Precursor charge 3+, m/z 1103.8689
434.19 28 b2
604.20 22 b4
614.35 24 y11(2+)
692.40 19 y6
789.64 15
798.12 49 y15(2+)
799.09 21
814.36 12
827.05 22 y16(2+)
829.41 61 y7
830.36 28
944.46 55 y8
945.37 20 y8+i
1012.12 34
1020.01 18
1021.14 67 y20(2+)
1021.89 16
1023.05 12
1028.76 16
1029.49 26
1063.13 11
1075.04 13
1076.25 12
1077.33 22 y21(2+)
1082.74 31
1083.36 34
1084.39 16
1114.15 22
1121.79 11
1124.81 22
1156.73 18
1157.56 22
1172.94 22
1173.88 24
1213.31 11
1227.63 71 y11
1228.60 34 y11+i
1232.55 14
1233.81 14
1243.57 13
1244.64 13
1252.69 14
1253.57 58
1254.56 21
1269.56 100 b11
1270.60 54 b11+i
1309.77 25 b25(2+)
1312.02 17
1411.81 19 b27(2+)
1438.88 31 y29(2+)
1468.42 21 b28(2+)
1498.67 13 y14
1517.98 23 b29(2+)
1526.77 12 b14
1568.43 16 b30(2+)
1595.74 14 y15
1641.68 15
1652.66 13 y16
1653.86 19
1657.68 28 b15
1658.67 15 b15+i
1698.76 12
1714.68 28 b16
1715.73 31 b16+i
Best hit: (+229.16)-GFP(+15.99)GP(+15.99)P(+15.99)GPDGLP(+15.99)GSMGPP(+15.99)GTPSVDHGFLVTR
ID confidence: very weak
Runners-up: (+229.16)-GFP(+15.99)GPP(+15.99)GP(+15.99)DGLP(+15.99)GSMGPP(+15.99)GTPSVDHGFLVTR, very weak
The doubt is over which residue is modified.
Observed mass: 3308.585 Da

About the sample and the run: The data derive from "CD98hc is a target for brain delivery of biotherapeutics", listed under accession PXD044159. Species of origin: Homo sapiens. Enzyme used for proteolysis: trypsin. Instrument and fragmentation method: Orbitrap Fusion, CID. Low-resolution MS/MS; allow 0.5 m/z on fragment masses.